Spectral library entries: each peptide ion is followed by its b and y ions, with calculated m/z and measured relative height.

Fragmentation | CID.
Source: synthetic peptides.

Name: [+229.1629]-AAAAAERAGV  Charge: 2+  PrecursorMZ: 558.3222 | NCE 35
```text
peak 175.108 I=7 <y2>
peak 246.145 I=7 <y3>
peak 301.207 I=51 <b1>
peak 372.244 I=55 <b2>
peak 372.704 I=8 <y8++>
peak 402.246 I=65 <y4>
peak 408.222 I=2 <y9++>
peak 435.753 I=82 <b7++>
peak 443.282 I=56 <b3>
peak 471.272 I=33 <b8++>
peak 499.783 I=55 <b9++>
peak 514.319 I=74 <b4>
peak 531.289 I=18 <y5>
peak 585.356 I=69 <b5>
peak 602.326 I=28 <y6>
peak 673.363 I=49 <y7>
peak 714.398 I=100 <b6>
peak 744.400 I=54 <y8>
peak 815.437 I=87 <y9>
peak 941.537 I=6 <b8>
```

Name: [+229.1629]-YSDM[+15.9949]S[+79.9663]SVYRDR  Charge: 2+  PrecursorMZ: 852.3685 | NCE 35
```text
peak 290.146 I=2 <y2>
peak 393.234 I=5 <b1>
peak 398.209 I=1 <y6++>
peak 446.247 I=1 <y3>
peak 480.266 I=4 <b2>
peak 595.292 I=100 <b3>
peak 609.310 I=3 <y4>
peak 656.255 I=2 <y10++>
peak 708.379 I=4 <y5>
peak 742.328 I=9 <b4>
peak 765.313 I=11 <b10++>
peak 795.411 I=45 <y6>
peak 909.326 I=1 <b5>
peak 962.409 I=3 <y7>
peak 1109.445 I=38 <y8>
peak 1224.471 I=2 <y9>
peak 1258.490 I=2 <b8>
peak 1311.504 I=4 <y10>
peak 1414.591 I=3 <b9>
peak 1529.618 I=27 <b10>
```

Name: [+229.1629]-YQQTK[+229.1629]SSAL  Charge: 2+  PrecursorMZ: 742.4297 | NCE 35
```text
peak 377.203 I=1 <y4>
peak 393.234 I=18 <b1>
peak 482.287 I=1 <y7++>
peak 521.292 I=14 <b2>
peak 546.317 I=2 <y8++>
peak 554.332 I=35 <b5++>
peak 597.848 I=29 <b6++>
peak 641.364 I=72 <b7++>
peak 649.351 I=16 <b3>
peak 676.882 I=100 <b8++>
peak 734.461 I=17 <y5>
peak 750.398 I=4 <b4>
peak 835.509 I=16 <y6>
peak 963.567 I=15 <y7>
peak 1091.626 I=26 <y8>
peak 1107.656 I=1 <b5>
peak 1194.688 I=2 <b6>
```

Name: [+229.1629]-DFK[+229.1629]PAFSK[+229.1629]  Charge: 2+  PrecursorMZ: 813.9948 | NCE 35
```text
peak 345.197 I=13 <b1>
peak 376.276 I=16 <y1>
peak 463.308 I=8 <y2>
peak 473.792 I=7 <b4++>
peak 492.266 I=4 <b2>
peak 509.310 I=3 <b5++>
peak 568.366 I=8 <y6++>
peak 582.845 I=1 <b6++>
peak 610.376 I=6 <y3>
peak 626.361 I=2 <b7++>
peak 641.900 I=100 <y7++>
peak 681.413 I=4 <y4>
peak 778.466 I=71 <y5>
peak 849.523 I=32 <b3>
peak 946.576 I=2 <b4>
peak 1017.613 I=4 <b5>
peak 1135.724 I=6 <y6>
peak 1164.682 I=5 <b6>
peak 1251.714 I=3 <b7>
peak 1282.792 I=9 <y7>
```

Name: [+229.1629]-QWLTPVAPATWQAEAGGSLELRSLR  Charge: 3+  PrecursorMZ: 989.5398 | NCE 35
```text
peak 322.714 I=5 <y5++>
peak 358.229 I=13 <b1>
peak 375.235 I=3 <y3>
peak 487.293 I=2 <y8++>
peak 515.804 I=2 <y9++>
peak 544.308 I=19 <b2>
peak 579.833 I=17 <y11++>
peak 644.420 I=8 <y5>
peak 657.392 I=25 <b3>
peak 679.873 I=5 <y13++>
peak 743.902 I=2 <y14++>
peak 758.440 I=33 <b4>
peak 773.463 I=3 <y6>
peak 836.942 I=4 <y15++>
peak 855.493 I=3 <b5>
peak 886.547 I=5 <y7>
peak 887.466 I=2 <y16++>
peak 922.984 I=9 <y17++>
peak 954.561 I=34 <b6>
peak 971.511 I=26 <y18++>
peak 973.579 I=15 <y8>
peak 1007.029 I=9 <y19++>
peak 1025.598 I=23 <b7>
peak 1030.600 I=2 <y9>
peak 1056.563 I=2 <y20++>
peak 1087.622 I=4 <y10>
peak 1105.090 I=100 <y21++>
peak 1122.651 I=2 <b8>
peak 1155.614 I=66 <y22++>
peak 1158.659 I=8 <y11>
peak 1193.688 I=4 <b9>
peak 1212.156 I=48 <y23++>
peak 1287.702 I=3 <y12>
peak 1294.736 I=5 <b10>
peak 1296.692 I=11 <b22++>
peak 1305.195 I=89 <y24++>
peak 1340.208 I=4 <b23++>
peak 1358.739 I=4 <y13>
peak 1396.750 I=10 <b24++>
peak 1480.815 I=2 <b11>
peak 1486.797 I=1 <y14>
peak 1608.874 I=2 <b12>
peak 1679.911 I=1 <b13>
peak 1808.953 I=5 <b14>
```

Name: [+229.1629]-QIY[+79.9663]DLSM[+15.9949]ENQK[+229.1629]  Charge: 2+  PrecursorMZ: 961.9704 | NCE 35
```text
peak 358.229 I=20 <b1>
peak 376.276 I=17 <y1>
peak 471.313 I=14 <b2>
peak 504.334 I=8 <y2>
peak 618.377 I=25 <y3>
peak 714.343 I=10 <b3>
peak 747.420 I=15 <y4>
peak 783.360 I=1 <y10++>
peak 829.369 I=100 <b4>
peak 894.455 I=11 <y5>
peak 942.453 I=24 <b5>
peak 981.487 I=15 <y6>
peak 1029.486 I=6 <b6>
peak 1094.571 I=57 <y7>
peak 1176.521 I=4 <b7>
peak 1209.598 I=9 <y8>
peak 1305.564 I=13 <b8>
peak 1419.606 I=5 <b9>
peak 1452.628 I=9 <y9>
peak 1547.665 I=11 <b10>
peak 1565.712 I=13 <y10>
```

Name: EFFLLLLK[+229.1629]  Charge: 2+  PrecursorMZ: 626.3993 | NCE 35
```text
peak 277.118 I=2 <b2>
peak 376.276 I=100 <y1>
peak 424.187 I=6 <b3>
peak 488.344 I=8 <y6++>
peak 489.360 I=86 <y2>
peak 537.271 I=11 <b4>
peak 602.444 I=52 <y3>
peak 650.355 I=28 <b5>
peak 715.528 I=19 <y4>
peak 763.439 I=57 <b6>
peak 828.612 I=5 <y5>
peak 876.523 I=54 <b7>
peak 975.680 I=2 <y6>
```

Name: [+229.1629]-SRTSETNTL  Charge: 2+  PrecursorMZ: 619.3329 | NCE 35
```text
peak 233.150 I=3 <y2>
peak 317.202 I=3 <b1>
peak 331.195 I=3 <b4++>
peak 347.193 I=1 <y3>
peak 395.716 I=15 <b5++>
peak 446.240 I=14 <b6++>
peak 461.235 I=1 <y8++>
peak 473.303 I=13 <b2>
peak 503.262 I=50 <b7++>
peak 553.786 I=100 <b8++>
peak 574.351 I=8 <b3>
peak 577.283 I=1 <y5>
peak 661.383 I=1 <b4>
peak 765.362 I=2 <y7>
peak 790.426 I=6 <b5>
peak 891.473 I=3 <b6>
peak 921.464 I=2 <y8>
peak 1005.516 I=13 <b7>
peak 1106.564 I=2 <b8>
```

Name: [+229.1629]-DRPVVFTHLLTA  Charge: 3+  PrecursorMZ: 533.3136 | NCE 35
```text
peak 191.103 I=6 <y2>
peak 304.187 I=3 <y3>
peak 472.282 I=1 <b6++>
peak 522.806 I=6 <b7++>
peak 591.335 I=89 <b8++>
peak 647.877 I=100 <b9++>
peak 704.419 I=70 <b10++>
```